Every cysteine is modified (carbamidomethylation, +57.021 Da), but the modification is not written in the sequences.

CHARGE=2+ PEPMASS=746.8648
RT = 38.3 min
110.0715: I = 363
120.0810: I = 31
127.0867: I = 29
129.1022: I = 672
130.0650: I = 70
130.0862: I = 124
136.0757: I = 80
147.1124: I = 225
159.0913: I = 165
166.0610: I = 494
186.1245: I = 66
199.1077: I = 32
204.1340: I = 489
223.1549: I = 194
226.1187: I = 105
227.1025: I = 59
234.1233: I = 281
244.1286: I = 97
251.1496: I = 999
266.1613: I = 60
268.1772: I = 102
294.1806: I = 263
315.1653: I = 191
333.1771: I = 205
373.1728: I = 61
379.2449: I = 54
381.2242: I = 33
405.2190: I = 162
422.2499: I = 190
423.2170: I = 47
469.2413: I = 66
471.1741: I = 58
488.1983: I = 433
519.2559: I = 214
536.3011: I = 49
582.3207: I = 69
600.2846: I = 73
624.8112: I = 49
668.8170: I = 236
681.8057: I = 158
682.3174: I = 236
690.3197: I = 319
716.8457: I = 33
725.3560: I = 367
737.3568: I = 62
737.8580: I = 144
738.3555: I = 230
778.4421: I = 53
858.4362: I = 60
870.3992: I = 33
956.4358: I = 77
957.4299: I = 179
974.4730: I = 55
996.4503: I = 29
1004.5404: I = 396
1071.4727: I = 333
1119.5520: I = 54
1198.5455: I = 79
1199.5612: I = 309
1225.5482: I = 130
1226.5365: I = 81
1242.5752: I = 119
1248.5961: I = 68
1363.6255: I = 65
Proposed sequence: (carb)-IHKNSSTYWEGK 0.75; else IHK(carb)NSSTYWEGK 0.20
These differ only in where the modification sits.
Protein: Threonine--tRNA ligase 1, cytoplasmic (TARS1, P26639)
Position in protein: 277-288
Species: Homo sapiens
Interpreted peaks (top candidate): 129.1022 [a1+]; 204.1340 [y2+]; 110.0715 [imm(H)]; 1071.4727 [y9+]; 1199.5612 [y10+]; 668.8170 [y11++]; 682.3174 [y5+]; 738.3555 [precursor-NH3++]; 147.1124 [y1+]; 519.2559 [y4+]; 333.1771 [y3+]; 315.1653 [y3-H2O+]; 422.2499 [b3+]; 957.4299 [y8+]; 159.0913 [imm(W)]; 737.8580 [precursor-H2O++]; 130.0862 [y1-NH3+]; 136.0757 [imm(Y)]; 600.2846 [y10++]; 186.1245 [y2-H2O+]; 266.1613 [a2+]; 974.4730 [b8+]; 870.3992 [y7+]
Probable co-eluting peptide: KDEDPENKIEFK (2+, m/z 746.37): 244.1286 [b2+]; 294.1806 [y2+]; 373.1728 [b3+]; 488.1983 [b4+]; 778.4421 [y6+]; 956.4358 [b8+]; 1004.5404 [y8+]

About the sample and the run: Sample from Homo sapiens. Sample details: strain: LoVo. The digest was prepared with trypsin. The method of fragmentation was HCD.